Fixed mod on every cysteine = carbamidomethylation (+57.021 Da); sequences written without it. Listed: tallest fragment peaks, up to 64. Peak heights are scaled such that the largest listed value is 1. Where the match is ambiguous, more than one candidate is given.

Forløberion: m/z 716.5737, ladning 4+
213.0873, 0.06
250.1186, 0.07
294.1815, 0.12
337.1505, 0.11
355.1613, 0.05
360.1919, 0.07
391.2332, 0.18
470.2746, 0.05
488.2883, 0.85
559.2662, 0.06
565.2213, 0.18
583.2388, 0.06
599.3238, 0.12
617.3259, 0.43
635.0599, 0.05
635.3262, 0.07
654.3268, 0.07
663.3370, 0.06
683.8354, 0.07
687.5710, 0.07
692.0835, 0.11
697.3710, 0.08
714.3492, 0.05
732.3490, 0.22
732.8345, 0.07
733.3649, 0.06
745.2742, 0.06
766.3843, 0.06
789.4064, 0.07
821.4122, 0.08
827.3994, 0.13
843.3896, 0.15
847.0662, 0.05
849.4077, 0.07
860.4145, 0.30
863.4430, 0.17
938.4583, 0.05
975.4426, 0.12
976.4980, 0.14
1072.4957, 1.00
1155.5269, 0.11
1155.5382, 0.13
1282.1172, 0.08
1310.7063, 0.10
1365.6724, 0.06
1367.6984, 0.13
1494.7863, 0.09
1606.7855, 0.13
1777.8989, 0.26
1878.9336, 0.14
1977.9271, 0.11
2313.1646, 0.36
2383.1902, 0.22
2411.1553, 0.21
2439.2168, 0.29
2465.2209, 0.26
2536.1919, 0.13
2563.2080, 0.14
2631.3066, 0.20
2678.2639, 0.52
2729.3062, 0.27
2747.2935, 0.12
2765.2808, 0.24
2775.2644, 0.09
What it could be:
  S(ph)PTSPSHLTHFKPLT(ph)PDQDEPPFK, weak
  SPTS(ph)PSHLTHFKPLT(ph)PDQDEPPFK, very weak
Same sequence; the site is what is uncertain.
Protein match: 1-phosphatidylinositol 3-phosphate 5-kinase (PIKFYVE, Q9Y2I7) | Taxon: Homo sapiens
Labelled peaks, taking the likeliest candidate:
* 213.0873 = int. PD
* 294.1815 = y2+
* 355.1613 = b4-H3PO4+
* 391.2332 = y3+
* 470.2746 = y4-H2O+
* 488.2883 = y4+
* 599.3238 = y5-H2O+
* 617.3259 = y5+
* 692.0835 = parent-H3PO4++++
* 714.3492 = y6-H2O+
* 732.3490 = y6+
* 843.3896 = y7-NH3+
* 860.4145 = y7+
* 975.4426 = y8+
* 1072.4957 = y9+
* 1155.5269 = y10-H3PO4+
* 1365.6724 = y12-H3PO4+
* 1777.8989 = y15-H3PO4+
* 1878.9336 = y16-H3PO4+
* 2313.1646 = y20-H3PO4+
* 2411.1553 = y20+
* 2678.2639 = y23-H2O+

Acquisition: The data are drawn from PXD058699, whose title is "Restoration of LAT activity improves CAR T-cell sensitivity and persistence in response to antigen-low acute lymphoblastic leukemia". The biological material was derived from Homo sapiens. Proteins were digested with trypsin. The instrument was Q Exactive HF-X. The software merged each recognised isotope cluster into one peak at charge 1.